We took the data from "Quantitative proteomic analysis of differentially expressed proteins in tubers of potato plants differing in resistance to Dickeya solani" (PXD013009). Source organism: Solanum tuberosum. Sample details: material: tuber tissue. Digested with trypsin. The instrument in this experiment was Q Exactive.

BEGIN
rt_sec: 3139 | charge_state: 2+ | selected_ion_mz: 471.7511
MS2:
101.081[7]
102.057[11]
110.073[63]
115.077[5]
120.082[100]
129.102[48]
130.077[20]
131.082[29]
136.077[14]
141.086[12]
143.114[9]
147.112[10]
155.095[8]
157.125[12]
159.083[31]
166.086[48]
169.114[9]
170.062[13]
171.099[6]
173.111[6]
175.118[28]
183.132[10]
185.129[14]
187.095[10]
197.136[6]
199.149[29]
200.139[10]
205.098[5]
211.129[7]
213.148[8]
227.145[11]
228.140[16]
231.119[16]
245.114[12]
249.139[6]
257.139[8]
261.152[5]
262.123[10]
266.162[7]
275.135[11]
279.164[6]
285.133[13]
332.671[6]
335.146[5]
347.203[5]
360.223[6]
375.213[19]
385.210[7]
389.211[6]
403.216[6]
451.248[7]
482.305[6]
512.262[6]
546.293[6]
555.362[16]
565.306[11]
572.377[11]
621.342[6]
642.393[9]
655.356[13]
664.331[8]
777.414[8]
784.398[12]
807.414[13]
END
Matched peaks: 120.082 (imm F) | 110.073 (imm H) | 166.086 (y1) | 664.331 (b6) | 777.414 (b7) | 385.210 (b3-H2O) | 266.162 (b2) | 389.211 (b7++) | 403.216 (b3) | 332.671 (b6++)
Suggested sequence: KHHFGGLF (fairly high, 90%)
PTMs: none
Explained intensity: 29%
Backbone bonds with an ion: 4 of 7
Precursor neutral mass: 941.488 Da
Stretches of unproven order: K1-H2, F4-G6